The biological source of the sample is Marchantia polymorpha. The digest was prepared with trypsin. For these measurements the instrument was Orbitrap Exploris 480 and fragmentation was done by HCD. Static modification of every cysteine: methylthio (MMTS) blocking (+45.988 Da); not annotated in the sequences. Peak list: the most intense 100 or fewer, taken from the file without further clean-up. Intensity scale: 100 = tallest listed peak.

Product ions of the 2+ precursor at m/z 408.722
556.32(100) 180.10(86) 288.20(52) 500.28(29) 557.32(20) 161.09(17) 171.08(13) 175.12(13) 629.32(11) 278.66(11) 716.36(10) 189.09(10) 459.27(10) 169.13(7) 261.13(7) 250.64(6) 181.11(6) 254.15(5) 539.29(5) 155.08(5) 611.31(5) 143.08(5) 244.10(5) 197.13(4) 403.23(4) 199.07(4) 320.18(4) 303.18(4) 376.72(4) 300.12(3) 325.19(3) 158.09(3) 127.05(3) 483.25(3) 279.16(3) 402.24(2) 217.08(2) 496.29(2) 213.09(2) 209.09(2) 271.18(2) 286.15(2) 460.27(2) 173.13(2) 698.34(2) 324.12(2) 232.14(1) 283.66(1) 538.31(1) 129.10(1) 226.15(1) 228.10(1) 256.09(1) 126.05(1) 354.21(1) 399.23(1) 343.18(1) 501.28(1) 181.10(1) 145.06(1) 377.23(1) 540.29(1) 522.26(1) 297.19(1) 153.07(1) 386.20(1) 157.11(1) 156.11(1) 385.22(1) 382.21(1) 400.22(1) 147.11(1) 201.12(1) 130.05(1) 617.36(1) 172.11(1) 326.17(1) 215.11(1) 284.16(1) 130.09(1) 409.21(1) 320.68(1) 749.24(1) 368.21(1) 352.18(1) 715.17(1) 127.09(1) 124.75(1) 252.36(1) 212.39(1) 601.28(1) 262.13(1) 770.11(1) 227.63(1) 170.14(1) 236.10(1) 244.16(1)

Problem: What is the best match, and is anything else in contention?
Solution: LM[+15.9949]PGVAGR
Confidence: near certain

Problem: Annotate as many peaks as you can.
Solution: 157.11 y1-H2O, 158.09 y1-NH3, 175.12 y1, 197.13 b2-CH4SO, 215.11 y2-NH3, 232.14 y2, 254.15 int. PGV, 261.13 b2, 262.13 b2 iso1, 278.66 y6++, 279.16 y6++ iso1, 286.15 y3-NH3, 303.18 y3, 320.18 y7-CH4SO++, 320.68 y7-CH4SO++ iso1, 325.19 int. PGVA, 352.18 y7++, 376.72 p-CH4SO++, 377.23 p-CH4SO++ iso1, 382.21 int. PGVAG, 385.22 y4-NH3, 402.24 y4, 459.27 y5, 460.27 y5 iso1, 539.29 y6-NH3, 540.29 y6-NH3 iso1, 556.32 y6, 557.32 y6 iso1

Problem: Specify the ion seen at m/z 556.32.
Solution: The peak at m/z 556.32 comes from y6, that is, the last 6 residues (PGVAGR), charge 1+.

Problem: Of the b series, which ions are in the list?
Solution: b2.

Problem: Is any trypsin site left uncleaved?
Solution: No, none.